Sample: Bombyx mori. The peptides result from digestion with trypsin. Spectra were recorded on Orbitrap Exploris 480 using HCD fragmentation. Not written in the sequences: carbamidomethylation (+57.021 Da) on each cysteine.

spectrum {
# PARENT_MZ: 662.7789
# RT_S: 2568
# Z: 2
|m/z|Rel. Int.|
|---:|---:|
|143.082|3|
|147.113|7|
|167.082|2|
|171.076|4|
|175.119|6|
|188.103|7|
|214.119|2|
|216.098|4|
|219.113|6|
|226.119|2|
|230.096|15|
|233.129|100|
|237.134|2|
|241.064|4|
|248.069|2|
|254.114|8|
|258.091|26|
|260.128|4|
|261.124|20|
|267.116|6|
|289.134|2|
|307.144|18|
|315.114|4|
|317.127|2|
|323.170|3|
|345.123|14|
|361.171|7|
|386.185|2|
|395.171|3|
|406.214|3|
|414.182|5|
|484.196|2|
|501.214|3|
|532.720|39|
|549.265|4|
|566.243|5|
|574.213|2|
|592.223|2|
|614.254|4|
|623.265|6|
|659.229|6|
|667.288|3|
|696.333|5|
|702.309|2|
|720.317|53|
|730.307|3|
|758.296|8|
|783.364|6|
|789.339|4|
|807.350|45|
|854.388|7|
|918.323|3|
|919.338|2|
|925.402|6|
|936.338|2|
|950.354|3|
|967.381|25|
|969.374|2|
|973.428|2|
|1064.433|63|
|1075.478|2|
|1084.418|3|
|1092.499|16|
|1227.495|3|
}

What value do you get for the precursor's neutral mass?
The neutral mass is 1323.543 Da, from (m/z − 1.00728) × 2.

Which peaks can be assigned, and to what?
147.113  y1
230.096  PC-CO internal
233.129  a2
248.069  CS internal
258.091  PC internal
261.124  b2
289.134  y2-H2O
307.144  y2
315.114  PGC internal
317.127  GCV internal
345.123  PCS internal
395.171  y7-H2O++
406.214  y3
414.182  PGCV internal
484.196  y8++
532.720  y9++
566.243  y4
574.213  PGCVC internal
614.254  y10++
623.265  y5
659.229  PCSPGC internal
720.317  y6
789.339  y7-H2O
807.350  y7
919.338  b8
950.354  y8-NH3
967.381  y8
1064.433  y9
1227.495  y10

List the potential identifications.
1. PYPCSPGCVCK	confident

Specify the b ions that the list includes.
b2 and b8.

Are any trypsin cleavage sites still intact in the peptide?
It has none.

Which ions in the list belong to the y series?
y1, y2, y3, y4, y5, y6, y7, y8, y9 and y10.